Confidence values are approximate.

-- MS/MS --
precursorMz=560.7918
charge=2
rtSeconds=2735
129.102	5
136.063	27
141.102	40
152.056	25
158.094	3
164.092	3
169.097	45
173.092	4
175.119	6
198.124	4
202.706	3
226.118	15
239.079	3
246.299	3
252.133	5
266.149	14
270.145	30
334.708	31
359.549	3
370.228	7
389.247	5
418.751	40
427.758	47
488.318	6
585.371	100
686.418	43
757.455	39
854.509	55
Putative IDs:
1. S[Phospho]VPATPVLTR, 0.99
Modified residues: phosphorylation on S1
Precursor error: +0.1 ppm
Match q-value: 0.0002
Source protein: Coiled-coil domain-containing protein 120 (CCDC120, Q96HB5)
Taxon: Homo sapiens
Neutral mass: 1119.569 Da
Fragment ions: 158.094 = y1-NH3 | 169.097 = b2-H3PO4 | 173.092 = internal AT | 175.119 = y1 | 239.079 = a2 | 252.133 = internal PAT-H2O | 266.149 = b3-H3PO4 | 270.145 = internal PAT | 334.708 = y6-H2O^2+ | 370.228 = y7-H2O^2+ | 389.247 = y3 | 418.751 = y8-H2O^2+ | 427.758 = y8^2+ | 488.318 = y4 | 585.371 = y5 | 686.418 = y6 | 757.455 = y7 | 854.509 = y8

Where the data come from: Biological source: Homo sapiens. Experimental condition: material: cancer cell line. Protein digestion was performed with trypsin. What were the spectra measured on? Q Exactive Plus.